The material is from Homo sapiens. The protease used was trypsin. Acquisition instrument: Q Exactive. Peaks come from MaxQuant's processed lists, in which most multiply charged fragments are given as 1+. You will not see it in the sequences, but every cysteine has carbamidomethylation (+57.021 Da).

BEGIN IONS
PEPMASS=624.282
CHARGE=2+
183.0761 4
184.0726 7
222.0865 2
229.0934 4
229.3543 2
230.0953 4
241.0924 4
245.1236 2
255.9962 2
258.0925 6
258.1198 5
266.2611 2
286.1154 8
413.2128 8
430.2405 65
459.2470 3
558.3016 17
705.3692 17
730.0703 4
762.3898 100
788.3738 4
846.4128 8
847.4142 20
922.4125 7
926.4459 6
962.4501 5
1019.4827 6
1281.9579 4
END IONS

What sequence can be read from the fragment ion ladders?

The 2+ precursor ion, m/z 624.282, has neutral mass 1246.549 Da.

For the y series, read from the C-terminus and start from water plus a proton (19.018):
y? 430.2405: +411.2227 = a gap that this step does not resolve
y? 558.3016: +128.0611 = Q
y? 705.3692: +147.0676 = F
y? 762.3898: +57.0206 = G
y? 922.4125: +160.0227 = C(+57.02)
y? 1019.4827: +97.0702 = P
From the end of the y ladder to the whole peptide (MH+): 228.07 = a gap that may be M + P, or N + N (this step gives no order)

These singly charged ions give only part of the sequence: (228.07 Da)PCGFQ(411.2227 Da).

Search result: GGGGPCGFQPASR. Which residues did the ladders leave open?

The gap of 228.07 is GGGG, calculated 228.086.
The gap of 411.2227 is PASR, calculated 411.223.
Peptide mass: 1246.551 Da (calculated).

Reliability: high, 99%
Fragment ions: 229.0934 [b4] | 230.0953 [int. PC-CO] | 245.1236 [y2-NH3] | 258.0925 [int. PC] | 413.2128 [y4-NH3] | 430.2405 [y4] | 558.3016 [y5] | 705.3692 [y6] | 762.3898 [y7] | 922.4125 [y8] | 1019.4827 [y9]